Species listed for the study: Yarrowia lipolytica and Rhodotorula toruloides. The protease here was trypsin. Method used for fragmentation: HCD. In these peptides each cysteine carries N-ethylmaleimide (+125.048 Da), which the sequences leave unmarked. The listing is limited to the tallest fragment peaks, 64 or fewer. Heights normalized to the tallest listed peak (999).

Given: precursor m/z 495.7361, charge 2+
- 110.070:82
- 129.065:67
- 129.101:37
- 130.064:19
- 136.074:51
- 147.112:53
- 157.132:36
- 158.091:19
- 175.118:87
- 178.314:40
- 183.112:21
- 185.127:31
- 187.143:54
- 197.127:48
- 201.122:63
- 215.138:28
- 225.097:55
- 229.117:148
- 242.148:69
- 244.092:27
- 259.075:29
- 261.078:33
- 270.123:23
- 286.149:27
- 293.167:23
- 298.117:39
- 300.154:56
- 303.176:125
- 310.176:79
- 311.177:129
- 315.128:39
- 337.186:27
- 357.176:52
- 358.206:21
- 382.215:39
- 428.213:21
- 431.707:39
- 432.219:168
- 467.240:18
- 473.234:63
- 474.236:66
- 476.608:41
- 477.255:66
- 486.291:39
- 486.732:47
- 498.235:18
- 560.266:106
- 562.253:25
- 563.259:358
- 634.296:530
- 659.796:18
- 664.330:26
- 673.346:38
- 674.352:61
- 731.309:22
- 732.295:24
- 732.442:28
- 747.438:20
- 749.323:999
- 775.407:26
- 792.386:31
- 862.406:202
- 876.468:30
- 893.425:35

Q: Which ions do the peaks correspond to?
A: 749.323 is y6 | 634.296 is y5 | 563.259 is y4 | 862.406 is y7 | 432.219 is y3 | 229.117 is internal LD | 303.176 is y2 | 175.118 is y1 | 242.148 is b3 | 129.065 is b2 | 201.122 is internal LD-CO | 300.154 is internal ALD | 357.176 is b4 | 486.732 is precursor-H2O^2 | 431.707 is y7^2 | 157.132 is internal AL-CO | 185.127 is internal AL | 286.149 is y2-NH3 | 732.295 is y6-NH3 | 731.309 is y6-H2O | 428.213 is b5 | 158.091 is y1-NH3

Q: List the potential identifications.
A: GALDAMEQR 99%